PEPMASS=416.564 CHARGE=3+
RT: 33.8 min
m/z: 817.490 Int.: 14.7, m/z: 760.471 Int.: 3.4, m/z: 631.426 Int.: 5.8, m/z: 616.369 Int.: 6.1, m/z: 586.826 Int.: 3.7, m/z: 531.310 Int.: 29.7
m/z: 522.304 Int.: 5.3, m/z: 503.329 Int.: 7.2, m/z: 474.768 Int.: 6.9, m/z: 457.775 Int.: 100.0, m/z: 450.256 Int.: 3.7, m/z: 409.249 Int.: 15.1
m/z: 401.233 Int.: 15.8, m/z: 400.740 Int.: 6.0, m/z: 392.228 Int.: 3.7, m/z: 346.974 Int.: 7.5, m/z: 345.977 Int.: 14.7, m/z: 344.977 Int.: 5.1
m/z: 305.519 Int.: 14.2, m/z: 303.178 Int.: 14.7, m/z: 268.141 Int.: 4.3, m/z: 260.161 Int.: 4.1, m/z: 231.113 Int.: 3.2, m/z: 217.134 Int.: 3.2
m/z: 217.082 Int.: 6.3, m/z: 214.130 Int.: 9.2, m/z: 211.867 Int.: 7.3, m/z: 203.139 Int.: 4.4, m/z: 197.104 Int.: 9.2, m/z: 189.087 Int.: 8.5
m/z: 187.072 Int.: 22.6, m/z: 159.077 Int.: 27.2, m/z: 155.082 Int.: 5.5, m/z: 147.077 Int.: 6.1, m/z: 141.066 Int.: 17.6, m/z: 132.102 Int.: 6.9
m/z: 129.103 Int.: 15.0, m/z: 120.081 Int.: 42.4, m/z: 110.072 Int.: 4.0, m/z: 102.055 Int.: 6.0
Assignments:
- imm(E), 102.06
- imm(F), 120.08
- y1, 132.10
- int PG, 155.08
- a2, 159.08
- b2, 187.07
- y8+++, 305.52
- y7-NH3++, 400.74
- y7++, 409.25
- y8++, 457.78
- y4, 503.33
- y9-H2O++, 522.30
- y9++, 531.31
- y10-H2O++, 586.83
- y5, 631.43
- y6, 760.47
- y7, 817.49
Ranking: {"GEFPGEKSKRL": "confident, 99%"}
PTMs: none | Molecular formula: C55H90N16O17 | Explained intensity: 64% | Bonds covered: 7 of 10 | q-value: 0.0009 | Source protein: General transcription factor 3C polypeptide 1 (GTF3C1, Q12789) | Position in protein: 1234-1244 | Taxon: Homo sapiens | Order taken from the database: G1-E2, S8-R10

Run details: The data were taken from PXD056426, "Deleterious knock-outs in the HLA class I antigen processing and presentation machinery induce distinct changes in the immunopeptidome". Species: Homo sapiens. Experimental condition: strain: HAP1; material: cultured cells; extract: HLA class I immunopeptides (W6/32 immunoprecipitation). Peptides analyzed as is, no protease digest. MS instrument: Q Exactive HF | fragmentation: HCD.